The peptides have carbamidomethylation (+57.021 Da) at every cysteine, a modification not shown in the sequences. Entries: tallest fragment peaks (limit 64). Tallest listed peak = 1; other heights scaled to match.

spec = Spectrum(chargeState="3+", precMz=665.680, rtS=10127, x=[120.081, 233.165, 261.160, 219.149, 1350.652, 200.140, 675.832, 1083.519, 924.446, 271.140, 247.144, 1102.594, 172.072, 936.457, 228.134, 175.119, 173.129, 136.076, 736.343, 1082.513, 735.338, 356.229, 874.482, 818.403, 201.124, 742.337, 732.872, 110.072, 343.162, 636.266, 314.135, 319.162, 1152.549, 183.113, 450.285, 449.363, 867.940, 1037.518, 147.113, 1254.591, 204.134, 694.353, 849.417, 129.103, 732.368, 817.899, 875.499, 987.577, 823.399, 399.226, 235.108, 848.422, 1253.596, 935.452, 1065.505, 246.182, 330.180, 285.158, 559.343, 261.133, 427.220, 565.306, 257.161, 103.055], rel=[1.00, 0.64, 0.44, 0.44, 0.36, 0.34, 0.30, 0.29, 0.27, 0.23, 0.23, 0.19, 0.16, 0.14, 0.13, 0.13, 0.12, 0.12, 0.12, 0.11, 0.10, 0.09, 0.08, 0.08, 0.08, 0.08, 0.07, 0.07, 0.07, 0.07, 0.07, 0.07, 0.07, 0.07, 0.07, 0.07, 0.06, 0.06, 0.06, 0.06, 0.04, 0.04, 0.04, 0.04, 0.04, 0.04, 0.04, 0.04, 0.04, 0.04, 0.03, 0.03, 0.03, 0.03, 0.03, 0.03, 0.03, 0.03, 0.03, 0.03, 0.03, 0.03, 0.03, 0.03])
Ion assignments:
120.081  Imm-F
233.165  a2
261.160  b2
219.149  FV-CO internal
1350.652  y11
200.140  NL-CO internal
675.832  y11²⁺
924.446  y7
271.140  VGN internal
247.144  FV internal
172.072  GN internal
228.134  NL internal
175.119  y1
818.403  y14²⁺ M+1
732.872  y12²⁺ M+1
314.135  PTD internal
1152.549  y9
450.285  y3
1037.518  y8
1254.591  y10 M+1
694.353  y5
732.368  y12²⁺
817.899  y14²⁺
823.399  y6
1253.596  y10
285.158  GNL internal
427.220  LPTD internal
565.306  y4
Sequences that fit:
  LFVGNLPTDITEEDFKR at M+1: 0.50
  LFVGN[+0.9840]LPTDITEEDFKR: 0.40
Deamidation and a 13C precursor both add about 1 Da.
Taxon: Homo sapiens
Observed mass: 1994.018 Da (M+1 peak)

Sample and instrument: Species of origin: Homo sapiens. Experimental condition: material: cell line. Protease for the digest: trypsin. Dissociation method: HCD.